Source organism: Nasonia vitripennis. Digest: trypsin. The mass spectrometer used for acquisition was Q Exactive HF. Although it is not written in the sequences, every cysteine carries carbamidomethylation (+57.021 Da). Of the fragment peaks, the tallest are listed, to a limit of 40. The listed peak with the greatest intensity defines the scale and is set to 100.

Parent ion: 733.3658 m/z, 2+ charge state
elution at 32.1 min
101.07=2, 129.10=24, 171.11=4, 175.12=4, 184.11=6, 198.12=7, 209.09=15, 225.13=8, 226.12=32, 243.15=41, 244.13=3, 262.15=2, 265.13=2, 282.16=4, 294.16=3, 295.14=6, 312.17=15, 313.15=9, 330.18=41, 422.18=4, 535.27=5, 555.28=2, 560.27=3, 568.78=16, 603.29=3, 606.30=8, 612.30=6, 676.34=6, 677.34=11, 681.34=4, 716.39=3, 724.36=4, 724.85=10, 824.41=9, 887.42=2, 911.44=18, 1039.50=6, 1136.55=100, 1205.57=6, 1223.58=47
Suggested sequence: NKSPQSFAALCSR
Assignment confidence: 99%
PTMs: only the fixed ones | Chemical formula: C61H100N20O20S | Theoretical neutral mass: 1464.7143 Da | Share of listed intensity explained: 83% | Cleavages seen: 12 of 12 | Order not fixed by the main ion series: none
Fragment ions:
mz,ion
1136.55,y10
1223.58,y11
330.18,b3
243.15,b2
226.12,b2-NH3
911.44,y8
568.78,y10^2
312.17,b3-H2O
677.34,y6
724.85,prec-NH3^2
824.41,y7
313.15,b3-NH3
606.30,y5
225.13,b2-H2O
1205.57,y11-H2O
612.30,y11^2
1039.50,y9
676.34,y12^2
535.27,y4
175.12,y1
422.18,y3
724.36,prec-H2O^2
603.29,y11-H2O^2
560.27,y10-NH3^2
101.07,imm(Q)
262.15,y2
555.28,b5